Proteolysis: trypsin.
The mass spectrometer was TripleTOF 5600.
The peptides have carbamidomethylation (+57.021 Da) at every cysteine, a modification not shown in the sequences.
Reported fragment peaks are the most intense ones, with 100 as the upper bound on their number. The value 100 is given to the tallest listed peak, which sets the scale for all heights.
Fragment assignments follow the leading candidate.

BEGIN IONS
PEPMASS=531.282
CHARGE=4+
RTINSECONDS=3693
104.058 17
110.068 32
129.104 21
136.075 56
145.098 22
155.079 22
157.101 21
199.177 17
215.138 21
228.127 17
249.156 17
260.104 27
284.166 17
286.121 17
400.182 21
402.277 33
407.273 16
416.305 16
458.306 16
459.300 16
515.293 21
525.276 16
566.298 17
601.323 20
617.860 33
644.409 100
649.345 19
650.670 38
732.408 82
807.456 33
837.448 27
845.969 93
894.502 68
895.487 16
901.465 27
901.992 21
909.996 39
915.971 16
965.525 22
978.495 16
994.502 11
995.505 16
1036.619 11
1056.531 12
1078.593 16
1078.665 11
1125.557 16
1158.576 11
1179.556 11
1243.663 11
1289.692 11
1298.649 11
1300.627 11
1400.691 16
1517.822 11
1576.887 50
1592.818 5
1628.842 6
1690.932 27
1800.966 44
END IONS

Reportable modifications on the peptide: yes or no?
Negative.

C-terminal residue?
Arginine, symbol R.

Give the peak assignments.
m/z 402.277: y3
m/z 644.409: y5
m/z 894.502: y7
m/z 965.525: y8
m/z 617.860: y10++
m/z 732.408: y12++
m/z 1576.887: y13
m/z 1690.932: y14
m/z 845.969: y14++
m/z 909.996: y15++
m/z 650.670: y16+++
m/z 837.448: y14-NH3++
m/z 1800.966: y15-H2O
m/z 901.465: y15-NH3++
m/z 155.079: b2-H2O
m/z 286.121: b3-H2O
m/z 915.971: b16-H2O++
m/z 145.098: a2
m/z 260.104: int. MQ
m/z 136.075: Imm-Y

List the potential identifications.
ATMQNLNDRLASYLEKVR, confident

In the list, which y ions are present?
y3, y5, y7, y8, y10, y12, y13, y14, y15 and y16.

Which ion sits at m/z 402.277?
m/z 402.277 = y3; the last 3 residues (KVR), charge 1+.

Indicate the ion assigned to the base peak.
It is y5 at m/z 644.409: the last 5 residues (LEKVR), charge 1+.